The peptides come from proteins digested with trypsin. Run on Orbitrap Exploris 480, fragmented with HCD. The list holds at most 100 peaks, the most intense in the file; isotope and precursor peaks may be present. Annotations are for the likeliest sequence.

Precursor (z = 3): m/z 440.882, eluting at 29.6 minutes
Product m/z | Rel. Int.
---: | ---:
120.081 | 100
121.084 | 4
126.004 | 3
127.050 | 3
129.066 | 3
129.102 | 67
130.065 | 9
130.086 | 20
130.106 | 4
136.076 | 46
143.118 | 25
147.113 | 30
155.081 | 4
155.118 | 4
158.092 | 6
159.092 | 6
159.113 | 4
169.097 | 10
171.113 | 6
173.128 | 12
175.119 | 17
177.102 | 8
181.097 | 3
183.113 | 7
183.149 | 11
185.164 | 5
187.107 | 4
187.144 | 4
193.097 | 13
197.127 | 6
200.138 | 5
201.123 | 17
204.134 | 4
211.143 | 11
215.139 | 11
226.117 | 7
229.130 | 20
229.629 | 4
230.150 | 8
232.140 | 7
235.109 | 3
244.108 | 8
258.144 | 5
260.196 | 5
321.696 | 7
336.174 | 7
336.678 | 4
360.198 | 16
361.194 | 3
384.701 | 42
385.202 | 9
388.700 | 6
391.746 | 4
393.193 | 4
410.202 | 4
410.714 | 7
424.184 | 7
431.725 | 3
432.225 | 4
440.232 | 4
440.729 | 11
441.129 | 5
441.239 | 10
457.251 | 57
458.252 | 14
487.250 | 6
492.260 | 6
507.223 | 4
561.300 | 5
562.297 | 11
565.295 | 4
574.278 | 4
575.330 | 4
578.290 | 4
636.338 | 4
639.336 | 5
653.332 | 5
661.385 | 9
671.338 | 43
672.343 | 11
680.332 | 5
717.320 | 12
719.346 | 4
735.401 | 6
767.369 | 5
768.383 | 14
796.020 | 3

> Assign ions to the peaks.
175.119 y1; 232.140 y2; 360.198 y3; 457.251 y4; 229.130 y4++; 719.346 y6; 230.150 b2; 717.320 b6; 158.092 y1-NH3; 424.184 b7-NH3++; 120.081 immonium F; 159.092 immonium W; 121.084 immonium F isotope; 458.252 y4 isotope

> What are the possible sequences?
- TKGWEDFPQGR	0.99

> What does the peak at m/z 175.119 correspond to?
The signal at m/z 175.119 corresponds to y1, namely the last residue (R), charge 1+.

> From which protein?
Methylenetetrahydrofolate reductase (NADH) 2 (MTHFR2, O80585), residues 343 to 353; the same sequence is also encoded elsewhere (other genes: 3).